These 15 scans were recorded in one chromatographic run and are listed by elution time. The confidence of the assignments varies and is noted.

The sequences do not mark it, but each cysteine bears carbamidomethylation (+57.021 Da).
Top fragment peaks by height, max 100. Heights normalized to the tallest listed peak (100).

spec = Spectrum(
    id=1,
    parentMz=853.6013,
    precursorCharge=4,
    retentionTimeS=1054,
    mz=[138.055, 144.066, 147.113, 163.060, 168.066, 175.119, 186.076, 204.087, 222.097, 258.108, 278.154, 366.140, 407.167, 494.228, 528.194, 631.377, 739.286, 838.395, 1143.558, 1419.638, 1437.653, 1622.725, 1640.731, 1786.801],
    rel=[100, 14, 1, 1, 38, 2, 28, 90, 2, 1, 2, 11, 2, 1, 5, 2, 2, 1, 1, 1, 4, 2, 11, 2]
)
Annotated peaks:
ion	m/z
ox HexNAc fragment	138.055
ox HexNAc fragment	144.066
y1	147.113
ox HexNAc-2H2O	168.066
ox HexNAc-H2O	186.076
ox HexNAc	204.087
b3	258.108
y2	278.154
ox HexHexNAc	366.140
y4	494.228
ox Hex2HexNAc	528.194
y7	838.395
Y0	1437.653
Y1	1640.731
Y1+Fuc	1786.801
Likeliest peptide: EGALN(+1971.72)DTKDSEMK at M+2
ID confidence: 0.90
Modifications: an N-glycan of composition HexNAc5Hex5Fuc1 on N5
Order not fixed by the main ion series: E1-A3, L4-D6, T7-D9, S10-E11

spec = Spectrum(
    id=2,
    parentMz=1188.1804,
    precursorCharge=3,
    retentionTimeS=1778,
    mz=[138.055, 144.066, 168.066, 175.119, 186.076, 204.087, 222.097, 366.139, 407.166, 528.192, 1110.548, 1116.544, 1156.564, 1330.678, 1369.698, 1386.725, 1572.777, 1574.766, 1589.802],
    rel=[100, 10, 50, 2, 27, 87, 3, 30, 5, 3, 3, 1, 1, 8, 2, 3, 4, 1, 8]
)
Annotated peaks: no ion series assigned
Likeliest peptide: not identified

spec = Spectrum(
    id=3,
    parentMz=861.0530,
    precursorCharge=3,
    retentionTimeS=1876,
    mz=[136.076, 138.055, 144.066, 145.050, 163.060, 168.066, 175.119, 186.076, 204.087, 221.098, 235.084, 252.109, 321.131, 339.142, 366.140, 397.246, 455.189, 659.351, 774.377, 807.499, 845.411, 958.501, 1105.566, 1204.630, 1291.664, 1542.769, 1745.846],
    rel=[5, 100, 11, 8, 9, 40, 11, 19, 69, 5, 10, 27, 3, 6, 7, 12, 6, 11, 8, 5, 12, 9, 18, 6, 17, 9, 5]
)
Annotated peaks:
ion	m/z
ox HexNAc fragment	138.055
ox HexNAc fragment	144.066
ox HexNAc-2H2O	168.066
y1	175.119
ox HexNAc-H2O	186.076
ox HexNAc	204.087
b2-NH3	235.084
b2	252.109
b3-H2O	321.131
b3	339.142
ox HexHexNAc	366.140
y5	659.351
y6	774.377
y7	845.411
y8	958.501
y9	1105.566
y10	1204.630
y11	1291.664
Y0	1542.769
Y1	1745.846
Likeliest peptide: NHSVFLADINQER, glycosylated (about 1038 Da of glycan, composition uncertain)
ID confidence: 0.90

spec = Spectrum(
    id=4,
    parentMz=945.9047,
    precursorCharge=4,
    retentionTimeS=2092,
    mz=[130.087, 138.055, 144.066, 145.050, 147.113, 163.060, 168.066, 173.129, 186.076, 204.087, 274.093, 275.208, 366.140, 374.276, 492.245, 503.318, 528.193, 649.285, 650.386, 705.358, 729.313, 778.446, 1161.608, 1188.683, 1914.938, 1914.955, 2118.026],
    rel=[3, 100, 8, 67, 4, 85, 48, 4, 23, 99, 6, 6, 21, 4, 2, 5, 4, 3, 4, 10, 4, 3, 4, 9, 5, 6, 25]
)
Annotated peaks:
ion	m/z
y1-NH3	130.087
ox HexNAc fragment	138.055
ox HexNAc fragment	144.066
y1	147.113
ox HexNAc-2H2O	168.066
ox HexNAc-H2O	186.076
ox HexNAc	204.087
y2	275.208
ox HexHexNAc	366.140
y3	374.276
y4	503.318
ox Hex2HexNAc	528.193
b6	649.285
y5	650.386
y6	778.446
Y0	1914.938
Y1	2118.026
Likeliest peptide: FSDGLESN(+1864.63)SSIQFEVKK at M+1
ID confidence: 0.90
Modifications: an N-glycan of composition HexNAc2Hex9 on N8
Order not fixed by the main ion series: F1-E6, S7-I11

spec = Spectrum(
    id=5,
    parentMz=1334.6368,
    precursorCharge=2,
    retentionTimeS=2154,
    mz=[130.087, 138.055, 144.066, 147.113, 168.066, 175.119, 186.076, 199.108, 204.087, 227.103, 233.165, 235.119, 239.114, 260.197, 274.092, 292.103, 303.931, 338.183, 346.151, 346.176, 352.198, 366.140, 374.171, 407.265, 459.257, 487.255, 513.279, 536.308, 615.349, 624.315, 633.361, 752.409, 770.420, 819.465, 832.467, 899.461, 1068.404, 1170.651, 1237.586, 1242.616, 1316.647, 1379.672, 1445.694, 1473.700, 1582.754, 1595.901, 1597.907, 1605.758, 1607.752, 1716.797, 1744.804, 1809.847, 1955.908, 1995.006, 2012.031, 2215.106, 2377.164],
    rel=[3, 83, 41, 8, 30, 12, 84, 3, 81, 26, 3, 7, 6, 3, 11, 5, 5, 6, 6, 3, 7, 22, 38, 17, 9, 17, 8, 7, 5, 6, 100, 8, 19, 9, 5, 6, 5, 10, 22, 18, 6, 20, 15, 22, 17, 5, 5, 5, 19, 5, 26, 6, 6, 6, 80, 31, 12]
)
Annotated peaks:
ion	m/z
y1-NH3	130.087
ox HexNAc fragment	138.055
ox HexNAc fragment	144.066
y1	147.113
ox HexNAc-2H2O	168.066
ox HexNAc-H2O	186.076
int. PT	199.108
ox HexNAc	204.087
int. PE	227.103
int. HP	235.119
y2	260.197
ox NeuAc-H2O	274.092
ox NeuAc	292.103
ox HexHexNAc	366.140
int. PEF	374.171
y3	407.265
int. PEFL	487.255
b5	513.279
y4	536.308
y5-H2O	615.349
y5	633.361
y6-H2O	752.409
y6	770.420
y7	899.461
b12	1242.616
b13	1379.672
b15	1605.758
Y0	2012.031
Y1	2215.106
Likeliest peptide: ASPTRPSSMVVEHPEFLK with O-linked sugar of composition HexNAc1Hex1NeuAc1 (+656.228 Da); the site is not settled
ID confidence: 0.90

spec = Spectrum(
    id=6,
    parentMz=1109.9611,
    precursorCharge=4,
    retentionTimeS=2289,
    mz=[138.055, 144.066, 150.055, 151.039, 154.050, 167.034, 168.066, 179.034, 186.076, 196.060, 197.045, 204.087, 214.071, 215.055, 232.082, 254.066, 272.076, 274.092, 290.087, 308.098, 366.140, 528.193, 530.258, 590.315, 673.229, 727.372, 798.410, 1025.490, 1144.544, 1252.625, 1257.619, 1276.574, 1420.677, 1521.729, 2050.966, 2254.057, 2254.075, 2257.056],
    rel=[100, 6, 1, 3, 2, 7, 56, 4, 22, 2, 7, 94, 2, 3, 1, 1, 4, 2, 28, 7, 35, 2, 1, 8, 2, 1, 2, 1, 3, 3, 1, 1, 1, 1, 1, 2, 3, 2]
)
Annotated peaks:
ion	m/z
ox HexNAc fragment	138.055
ox HexNAc fragment	144.066
ox HexNAc-2H2O	168.066
ox HexNAc-H2O	186.076
ox HexNAc	204.087
ox HexHexNAc	366.140
ox Hex2HexNAc	528.193
b5	530.258
y6	590.315
y7	727.372
y8	798.410
y11	1144.544
y12	1257.619
y13	1420.677
y14	1521.729
Y0	2050.966
Y1	2254.057
Likeliest peptide: SSLNQTYICSVAHPASSTK, glycosylated (about 2385 Da of glycan, composition uncertain), taking the precursor as the M+1 isotope peak
ID confidence: 0.90

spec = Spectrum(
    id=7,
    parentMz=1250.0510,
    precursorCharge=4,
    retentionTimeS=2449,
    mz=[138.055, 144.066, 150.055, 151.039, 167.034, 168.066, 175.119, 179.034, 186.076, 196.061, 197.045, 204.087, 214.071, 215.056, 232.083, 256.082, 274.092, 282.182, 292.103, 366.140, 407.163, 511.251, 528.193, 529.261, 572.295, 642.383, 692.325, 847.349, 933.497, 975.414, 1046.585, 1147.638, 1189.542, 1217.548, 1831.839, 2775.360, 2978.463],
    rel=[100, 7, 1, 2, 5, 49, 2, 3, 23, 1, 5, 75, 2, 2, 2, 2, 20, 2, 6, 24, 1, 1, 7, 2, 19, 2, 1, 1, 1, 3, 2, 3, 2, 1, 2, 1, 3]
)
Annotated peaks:
ion	m/z
ox HexNAc fragment	138.055
ox HexNAc fragment	144.066
ox HexNAc-2H2O	168.066
y1	175.119
ox HexNAc-H2O	186.076
ox HexNAc	204.087
ox NeuAc-H2O	274.092
b3-H2O	282.182
ox NeuAc	292.103
ox HexHexNAc	366.140
ox Hex2HexNAc	528.193
y4	572.295
b6	642.383
y6	847.349
b8	933.497
y7	975.414
b9	1046.585
b10	1147.638
y9	1189.542
Y0	2775.360
Y1	2978.463
Likeliest peptide: LSVVKDQYITPENVTIQCDPHYR plus an N-glycan near 2222 Da; its composition is open
ID confidence: 0.90

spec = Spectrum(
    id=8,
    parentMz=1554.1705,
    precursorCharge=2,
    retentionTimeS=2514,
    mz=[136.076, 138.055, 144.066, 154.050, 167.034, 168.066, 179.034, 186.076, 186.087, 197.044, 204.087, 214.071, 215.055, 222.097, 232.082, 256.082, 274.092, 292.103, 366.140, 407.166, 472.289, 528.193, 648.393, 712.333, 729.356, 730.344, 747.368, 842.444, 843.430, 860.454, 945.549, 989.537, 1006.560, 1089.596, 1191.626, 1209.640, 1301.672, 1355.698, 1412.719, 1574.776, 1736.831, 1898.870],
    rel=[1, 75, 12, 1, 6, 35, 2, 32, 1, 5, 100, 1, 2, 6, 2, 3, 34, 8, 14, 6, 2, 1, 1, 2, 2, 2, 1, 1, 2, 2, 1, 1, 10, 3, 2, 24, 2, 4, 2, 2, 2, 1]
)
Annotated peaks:
ion	m/z
ox HexNAc fragment	138.055
ox HexNAc fragment	144.066
ox HexNAc-2H2O	168.066
ox HexNAc-H2O	186.076
ox HexNAc	204.087
ox NeuAc-H2O	274.092
ox NeuAc	292.103
ox HexHexNAc	366.140
ox Hex2HexNAc	528.193
y6	648.393
b7-H2O	729.356
b7-NH3	730.344
b7	747.368
b8-H2O	842.444
b8-NH3	843.430
b8	860.454
Y0	1006.560
Y1	1209.640
Y1+Fuc	1355.698
Y2	1412.719
Y3	1574.776
Y4	1736.831
Y5	1898.870
Likeliest peptide: MLN(+2100.76)TSSLLK
ID confidence: 0.90
Modifications: an N-glycan of composition HexNAc5Hex4Fuc1NeuAc1 on N3
Error: +3.9 ppm
Order not fixed by the main ion series: M1-N3, T4-L7

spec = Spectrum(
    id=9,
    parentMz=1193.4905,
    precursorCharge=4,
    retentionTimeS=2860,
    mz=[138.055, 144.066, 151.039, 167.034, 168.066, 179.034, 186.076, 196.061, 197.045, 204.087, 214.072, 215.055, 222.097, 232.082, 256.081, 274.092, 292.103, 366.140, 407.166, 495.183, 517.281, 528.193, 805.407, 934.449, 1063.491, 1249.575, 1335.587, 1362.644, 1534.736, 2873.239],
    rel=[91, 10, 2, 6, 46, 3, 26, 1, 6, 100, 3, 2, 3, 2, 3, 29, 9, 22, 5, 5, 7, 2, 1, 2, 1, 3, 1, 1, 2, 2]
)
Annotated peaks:
ion	m/z
ox HexNAc fragment	138.055
ox HexNAc fragment	144.066
ox HexNAc-2H2O	168.066
ox HexNAc-H2O	186.076
ox HexNAc	204.087
ox NeuAc-H2O	274.092
ox NeuAc	292.103
ox HexHexNAc	366.140
y4	517.281
ox Hex2HexNAc	528.193
y6	805.407
y7	934.449
y8	1063.491
y9	1249.575
Y0++	1335.587
y10	1362.644
y12	1534.736
Y1	2873.239
Likeliest peptide: ESQGVCNETMTALWEECKPCLK carrying about 2101 Da of N-glycan of unsettled composition
ID confidence: 0.90

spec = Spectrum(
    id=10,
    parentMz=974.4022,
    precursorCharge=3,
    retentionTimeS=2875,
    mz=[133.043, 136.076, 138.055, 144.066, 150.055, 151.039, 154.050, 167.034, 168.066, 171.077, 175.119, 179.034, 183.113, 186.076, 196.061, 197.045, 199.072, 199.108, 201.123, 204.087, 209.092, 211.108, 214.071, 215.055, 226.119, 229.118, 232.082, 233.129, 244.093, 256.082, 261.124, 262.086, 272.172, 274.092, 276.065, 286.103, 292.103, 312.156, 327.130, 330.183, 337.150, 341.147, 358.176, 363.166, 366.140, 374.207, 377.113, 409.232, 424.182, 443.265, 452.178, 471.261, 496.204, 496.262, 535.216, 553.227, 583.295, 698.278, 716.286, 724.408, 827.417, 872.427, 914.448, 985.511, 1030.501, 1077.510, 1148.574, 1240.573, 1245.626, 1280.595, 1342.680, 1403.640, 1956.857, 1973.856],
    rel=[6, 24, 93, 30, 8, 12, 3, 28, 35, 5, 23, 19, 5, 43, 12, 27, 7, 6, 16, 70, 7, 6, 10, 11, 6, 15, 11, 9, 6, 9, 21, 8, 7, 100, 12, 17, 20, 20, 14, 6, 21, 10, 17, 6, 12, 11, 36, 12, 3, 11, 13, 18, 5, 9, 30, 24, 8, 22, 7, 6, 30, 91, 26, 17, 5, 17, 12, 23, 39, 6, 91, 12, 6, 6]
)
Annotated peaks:
ion	m/z
immonium Y	136.076
ox HexNAc fragment	138.055
ox HexNAc fragment	144.066
ox HexNAc-2H2O	168.066
y1	175.119
ox HexNAc-H2O	186.076
a2	199.108
ox HexNAc	204.087
b2-H2O	209.092
int. PQ	226.119
int. QD	244.093
ox NeuAc-H2O	274.092
ox NeuAc	292.103
b3-H2O	337.150
int. PQD	341.147
ox HexHexNAc	366.140
y3	409.232
b4-H2O	452.178
y4	496.262
b5-H2O	553.227
y5	583.295
b6-H2O	716.286
y7	827.417
y8	914.448
y9	1077.510
y10	1240.573
y11	1403.640
Y0	1973.856
Likeliest peptide: EPQDTYYYSPFSSPHR with O-linked sugar of composition HexNAc1Hex1NeuAc2 (+947.323 Da); the site is not settled
ID confidence: 0.90

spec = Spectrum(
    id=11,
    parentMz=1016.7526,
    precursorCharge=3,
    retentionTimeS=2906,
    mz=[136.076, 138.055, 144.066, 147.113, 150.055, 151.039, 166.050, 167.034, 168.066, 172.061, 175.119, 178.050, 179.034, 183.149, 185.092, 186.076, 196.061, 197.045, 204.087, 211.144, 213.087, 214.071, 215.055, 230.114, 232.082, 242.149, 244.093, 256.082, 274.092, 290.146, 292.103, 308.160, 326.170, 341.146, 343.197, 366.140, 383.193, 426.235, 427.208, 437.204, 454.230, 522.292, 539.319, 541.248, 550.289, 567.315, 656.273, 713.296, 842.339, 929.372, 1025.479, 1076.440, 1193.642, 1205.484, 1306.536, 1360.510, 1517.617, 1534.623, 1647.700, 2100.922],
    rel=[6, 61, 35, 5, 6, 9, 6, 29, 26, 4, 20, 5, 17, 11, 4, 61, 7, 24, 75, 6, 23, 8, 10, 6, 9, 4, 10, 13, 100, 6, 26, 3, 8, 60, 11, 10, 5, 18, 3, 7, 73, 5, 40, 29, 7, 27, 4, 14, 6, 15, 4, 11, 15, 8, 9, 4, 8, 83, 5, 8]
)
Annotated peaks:
ion	m/z
ox HexNAc fragment	138.055
ox HexNAc fragment	144.066
ox HexNAc-2H2O	168.066
y1	175.119
a2	183.149
int. PD-CO	185.092
ox HexNAc-H2O	186.076
ox HexNAc	204.087
b2	211.144
int. PD	213.087
int. QL	242.149
int. DQ	244.093
ox NeuAc-H2O	274.092
y2	290.146
ox NeuAc	292.103
b3-H2O	308.160
b3	326.170
int. PDQ	341.146
ox HexHexNAc	366.140
a4	426.235
y3	427.208
b4-NH3	437.204
b4	454.230
a5	539.319
y4	541.248
b5-NH3	550.289
b5	567.315
y5	656.273
y6	713.296
y7	842.339
y8	929.372
y9	1076.440
y10	1205.484
y11	1306.536
y13	1534.623
y14	1647.700
Y0	2100.922
Likeliest peptide: LPDQLPMTEFSEGDNHDR plus O-linked sugar of composition HexNAc1Hex1NeuAc2 (+947.323 Da), site not determined
ID confidence: 0.90

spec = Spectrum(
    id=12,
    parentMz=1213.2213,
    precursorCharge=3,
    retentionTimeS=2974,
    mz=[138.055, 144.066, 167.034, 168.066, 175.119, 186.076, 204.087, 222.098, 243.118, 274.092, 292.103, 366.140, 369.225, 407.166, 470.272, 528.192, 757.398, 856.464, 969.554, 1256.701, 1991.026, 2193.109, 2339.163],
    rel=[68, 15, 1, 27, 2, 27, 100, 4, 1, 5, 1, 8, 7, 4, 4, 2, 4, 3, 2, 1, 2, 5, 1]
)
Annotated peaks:
ion	m/z
ox HexNAc fragment	138.055
ox HexNAc fragment	144.066
ox HexNAc-2H2O	168.066
y1	175.119
ox HexNAc-H2O	186.076
ox HexNAc	204.087
ox HexHexNAc	366.140
y3	369.225
y4	470.272
ox Hex2HexNAc	528.192
y6	757.398
y7	856.464
y8	969.554
y11	1256.701
Y1	2193.109
Y1+Fuc	2339.163
Likeliest peptide: FINETESTVIVTWTPPR carrying about 1648 Da of N-glycan of unsettled composition
ID confidence: 0.90

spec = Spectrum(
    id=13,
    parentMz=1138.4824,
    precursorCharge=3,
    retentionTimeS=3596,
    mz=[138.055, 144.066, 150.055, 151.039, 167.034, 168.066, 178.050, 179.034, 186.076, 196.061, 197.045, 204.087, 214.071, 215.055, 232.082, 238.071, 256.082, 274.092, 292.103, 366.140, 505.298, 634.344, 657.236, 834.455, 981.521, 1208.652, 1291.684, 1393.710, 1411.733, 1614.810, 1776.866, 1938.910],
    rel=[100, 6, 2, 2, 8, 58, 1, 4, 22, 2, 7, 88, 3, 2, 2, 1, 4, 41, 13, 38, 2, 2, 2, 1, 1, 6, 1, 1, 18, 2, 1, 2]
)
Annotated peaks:
ion	m/z
ox HexNAc fragment	138.055
ox HexNAc fragment	144.066
ox HexNAc-2H2O	168.066
ox HexNAc-H2O	186.076
ox HexNAc	204.087
ox NeuAc-H2O	274.092
ox NeuAc	292.103
ox HexHexNAc	366.140
y5	505.298
y6	634.344
ox HexHexNAcNeuAc	657.236
y8	834.455
y9	981.521
Y0	1208.652
Y1	1411.733
Y2	1614.810
Y3	1776.866
Y4	1938.910
Likeliest peptide: IN(+2204.77)FSLETSLGK
ID confidence: 0.90
Modifications: an N-glycan of composition HexNAc4Hex5NeuAc2 on N2
Error: +2.4 ppm
Order not fixed by the main ion series: I1-N2, S4-L5, T7-K11

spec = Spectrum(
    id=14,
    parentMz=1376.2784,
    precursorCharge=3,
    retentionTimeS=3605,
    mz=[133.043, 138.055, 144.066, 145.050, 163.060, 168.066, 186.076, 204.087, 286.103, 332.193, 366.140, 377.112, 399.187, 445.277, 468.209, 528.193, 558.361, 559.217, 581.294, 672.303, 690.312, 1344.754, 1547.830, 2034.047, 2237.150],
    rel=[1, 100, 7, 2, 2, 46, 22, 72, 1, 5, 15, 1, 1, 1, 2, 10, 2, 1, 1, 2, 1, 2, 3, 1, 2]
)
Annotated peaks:
ion	m/z
immonium C(cam)	133.043
ox HexNAc fragment	138.055
ox HexNAc fragment	144.066
ox HexNAc-2H2O	168.066
ox HexNAc-H2O	186.076
ox HexNAc	204.087
y3	332.193
ox HexHexNAc	366.140
b3	377.112
y4	445.277
ox Hex2HexNAc	528.193
y5	558.361
b5-H2O	559.217
b6-H2O	672.303
b6	690.312
y12	1344.754
Y0	2034.047
Y1	2237.150
Likeliest peptide: TDCLSLPVFNDTILIGQK plus an N-glycan near 2093 Da; its composition is open
ID confidence: 0.90

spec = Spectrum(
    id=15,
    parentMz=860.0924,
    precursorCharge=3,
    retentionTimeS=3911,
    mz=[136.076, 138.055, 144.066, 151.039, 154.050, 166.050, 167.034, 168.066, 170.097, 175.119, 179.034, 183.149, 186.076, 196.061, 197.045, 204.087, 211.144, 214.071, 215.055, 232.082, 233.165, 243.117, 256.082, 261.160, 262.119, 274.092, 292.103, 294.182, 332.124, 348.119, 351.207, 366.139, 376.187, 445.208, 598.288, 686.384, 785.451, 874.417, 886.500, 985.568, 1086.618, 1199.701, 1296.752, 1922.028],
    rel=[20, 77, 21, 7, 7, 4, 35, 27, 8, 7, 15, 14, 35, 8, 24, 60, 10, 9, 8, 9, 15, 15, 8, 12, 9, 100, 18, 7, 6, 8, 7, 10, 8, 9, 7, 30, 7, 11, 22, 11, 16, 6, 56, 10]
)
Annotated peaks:
ion	m/z
immonium Y	136.076
ox HexNAc fragment	138.055
ox HexNAc fragment	144.066
ox HexNAc-2H2O	168.066
y1	175.119
int. PI-CO	183.149
ox HexNAc-H2O	186.076
ox HexNAc	204.087
int. PI	211.144
a2	233.165
b2	261.160
ox NeuAc-H2O	274.092
ox NeuAc	292.103
ox HexHexNAc	366.139
b3	376.187
b4-H2O	445.208
y6	686.384
y7	785.451
y8	886.500
y9	985.568
y10	1086.618
y11	1199.701
y12	1296.752
Y0	1922.028
Likeliest peptide: LFDSYPITVTVPEVVSR + O-linked sugar of composition HexNAc1Hex1NeuAc1 (+656.228 Da) (site open)
ID confidence: 0.90

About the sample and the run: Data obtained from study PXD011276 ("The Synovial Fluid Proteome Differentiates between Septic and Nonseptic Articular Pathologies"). Taxonomy: Equus caballus. Sample conditions: material: synovial fluid; health: healthy; collection: post mortem, abattoir; extract: ProteoMiner low-abundance protein enrichment, on-bead tryptic digest. Cleaved with trypsin. Source instrument: Q Exactive.